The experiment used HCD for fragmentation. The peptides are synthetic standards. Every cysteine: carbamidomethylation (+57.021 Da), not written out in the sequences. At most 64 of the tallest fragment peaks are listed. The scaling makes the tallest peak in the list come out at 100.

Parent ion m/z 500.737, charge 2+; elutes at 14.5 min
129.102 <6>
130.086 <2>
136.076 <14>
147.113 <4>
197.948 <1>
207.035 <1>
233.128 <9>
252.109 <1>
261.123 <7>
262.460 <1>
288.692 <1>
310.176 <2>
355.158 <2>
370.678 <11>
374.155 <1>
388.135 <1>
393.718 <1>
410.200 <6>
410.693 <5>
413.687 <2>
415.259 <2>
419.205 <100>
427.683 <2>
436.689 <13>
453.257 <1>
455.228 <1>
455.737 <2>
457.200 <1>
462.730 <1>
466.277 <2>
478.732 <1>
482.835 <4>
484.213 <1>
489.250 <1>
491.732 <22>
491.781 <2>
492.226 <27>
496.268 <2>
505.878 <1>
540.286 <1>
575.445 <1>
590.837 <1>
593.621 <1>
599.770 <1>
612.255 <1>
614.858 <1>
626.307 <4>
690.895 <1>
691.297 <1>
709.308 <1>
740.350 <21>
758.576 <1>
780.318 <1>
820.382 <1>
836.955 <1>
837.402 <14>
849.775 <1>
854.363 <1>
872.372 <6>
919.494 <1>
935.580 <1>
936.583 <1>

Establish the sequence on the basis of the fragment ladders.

Since the precursor at m/z 500.737 has charge 2+, its neutral mass is 999.459 Da.

Beginning at water plus a proton (19.018), read the y ions from the C-terminus:
y1 147.113: +128.095 = K
y2 310.176: +163.063 = Y
y3 466.277: +156.101 = R
y4 626.307: +160.030 = C(+57.02)
y5 740.350: +114.043 = N
y6 837.402: +97.052 = P
From the last y ion up to MH+: 163.06 = Y

b ions: N-terminus first, starting mass one proton (1.007):
b2 261.123: +260.116 = a gap (could be L/I + M(+15.99), or P + Y, in either order)
b? 691.297: +430.174 = a gap, not read here
b? 854.363: +163.066 = Y
From the final b ion to the whole peptide (MH+ minus water): 128.09 = K

The match is the peptide YPNCRYK. Its calculated mass is 999.460 Da.

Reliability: 99%
Identified fragments:
129.102	y1-H2O
130.086	y1-NH3
136.076	immonium Y
147.113	y1
233.128	a2
261.123	b2
310.176	y2
370.678	y5++
410.693	y6-NH3++
419.205	y6++
427.683	b6++
466.277	y3
491.732	parent-H2O++
492.226	parent-NH3++
626.307	y4
691.297	b5
740.350	y5
820.382	y6-NH3
837.402	y6
854.363	b6